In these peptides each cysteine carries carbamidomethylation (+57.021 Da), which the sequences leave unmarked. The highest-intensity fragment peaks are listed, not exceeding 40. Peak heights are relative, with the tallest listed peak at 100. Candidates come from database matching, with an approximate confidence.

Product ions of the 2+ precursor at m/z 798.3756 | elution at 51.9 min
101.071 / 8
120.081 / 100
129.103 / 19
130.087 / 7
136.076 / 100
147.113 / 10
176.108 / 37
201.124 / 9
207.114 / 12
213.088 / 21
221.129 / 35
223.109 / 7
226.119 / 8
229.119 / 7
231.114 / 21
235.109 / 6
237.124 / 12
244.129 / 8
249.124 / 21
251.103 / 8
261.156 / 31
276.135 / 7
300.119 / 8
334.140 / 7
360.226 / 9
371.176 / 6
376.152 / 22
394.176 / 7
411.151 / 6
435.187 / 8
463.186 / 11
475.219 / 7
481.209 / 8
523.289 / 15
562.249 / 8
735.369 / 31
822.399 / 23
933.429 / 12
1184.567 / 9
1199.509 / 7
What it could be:
  FTYSFQSPDYVNK, probability 99%
Mods: none; Precursor mass error: +3.9 ppm; Matched intensity: 84%; Cleavages seen: 8 of 12; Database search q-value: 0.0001; From protein: Acetate kinase (ackA, A0AA87TG05); Precursor neutral mass: 1594.737 Da; Order not shown by the fragments: F1-T2, S4-Q6, P8-D9
Fragment annotation:
m/z 147.113: y1
m/z 261.156: y2
m/z 360.226: y3
m/z 523.289: y4
m/z 735.369: y6
m/z 822.399: y7
m/z 1184.567: y10
m/z 249.124: b2
m/z 129.103: y1-H2O
m/z 130.087: y1-NH3
m/z 244.129: y2-NH3
m/z 933.429: y8-NH3
m/z 231.114: b2-H2O
m/z 394.176: b3-H2O
m/z 481.209: b4-H2O
m/z 221.129: a2
m/z 207.114: SF-CO internal
m/z 213.088: PD internal
m/z 223.109: YS-CO internal
m/z 235.109: SF internal
m/z 251.103: YS internal
m/z 276.135: FQ internal
m/z 300.119: SPD internal
m/z 376.152: PDY internal
m/z 463.186: SPDY internal
m/z 475.219: PDYV internal
m/z 101.071: immonium Q
m/z 120.081: immonium F
m/z 136.076: immonium Y

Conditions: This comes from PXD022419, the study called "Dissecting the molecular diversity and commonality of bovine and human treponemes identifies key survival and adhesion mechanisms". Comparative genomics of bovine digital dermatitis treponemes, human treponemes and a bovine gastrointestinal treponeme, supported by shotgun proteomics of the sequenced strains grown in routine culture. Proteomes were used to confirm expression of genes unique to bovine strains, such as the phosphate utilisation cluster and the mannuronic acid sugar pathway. Conditions of this sample: organism: Treponema sp. T19; material: cell pellet. The sample was digested using trypsin. MS used: Q Exactive.